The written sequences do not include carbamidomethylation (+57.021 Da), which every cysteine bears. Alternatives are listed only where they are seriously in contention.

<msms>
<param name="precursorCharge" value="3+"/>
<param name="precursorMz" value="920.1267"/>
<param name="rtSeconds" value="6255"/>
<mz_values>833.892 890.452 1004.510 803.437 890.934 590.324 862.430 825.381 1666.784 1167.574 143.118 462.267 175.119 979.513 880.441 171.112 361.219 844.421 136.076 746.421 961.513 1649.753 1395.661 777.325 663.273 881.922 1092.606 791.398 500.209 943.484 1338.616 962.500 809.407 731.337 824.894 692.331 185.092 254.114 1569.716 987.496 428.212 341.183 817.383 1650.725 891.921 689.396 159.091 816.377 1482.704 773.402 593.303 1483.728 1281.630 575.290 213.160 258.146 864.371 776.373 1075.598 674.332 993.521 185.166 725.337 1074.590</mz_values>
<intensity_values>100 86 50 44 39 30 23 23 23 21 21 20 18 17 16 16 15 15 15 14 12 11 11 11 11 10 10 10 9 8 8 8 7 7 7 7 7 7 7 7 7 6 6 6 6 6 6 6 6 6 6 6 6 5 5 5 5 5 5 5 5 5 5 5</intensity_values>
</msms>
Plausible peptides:
- AVSTSFSSLVLPSSGGNYNSGGVQTSVR | 0.99
Modifications: none
Elemental formula: C117H188N34O43
Calculated mass: 2757.3570 Da
Matched intensity: 79%
Bonds covered: 21 of 27
Order taken from the database: A1-V2, T4-F6, S7-L9, S26-V27
Fragment assignments: Imm-Y at 136.076, a2 at 143.118, b2 at 171.112, y1 at 175.119, PS internal at 185.092, LV-CO internal at 185.166, LV internal at 213.160, b3 at 258.146, b4-H2O at 341.183, y3 at 361.219, b5-H2O at 428.212, y4 at 462.267, PSSGGN internal at 500.209, b6-H2O at 575.290, y5 at 590.324, b6 at 593.303, y6 at 689.396, y7 at 746.421, y16-H2O++ at 776.373, y8 at 803.437, y17-H2O++ at 824.894, y17-NH3++ at 825.381, y17++ at 833.892, b9-H2O at 862.430, b9 at 880.441, y18-NH3++ at 881.922, y9 at 890.452, b10-H2O at 961.513, b10 at 979.513, y10-NH3 at 987.496, y10 at 1004.510, b11-H2O at 1074.590, b11-H2O 13C at 1075.598, b11 at 1092.606, y11 at 1167.574, y12 at 1281.630, y13 at 1338.616, y14 at 1395.661, y15 at 1482.704, y16 at 1569.716, y17-NH3 at 1649.753, y17 at 1666.784

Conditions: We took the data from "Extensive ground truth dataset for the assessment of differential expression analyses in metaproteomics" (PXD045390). The digesting enzyme was trypsin. Acquisition: HCD on Orbitrap Exploris 480.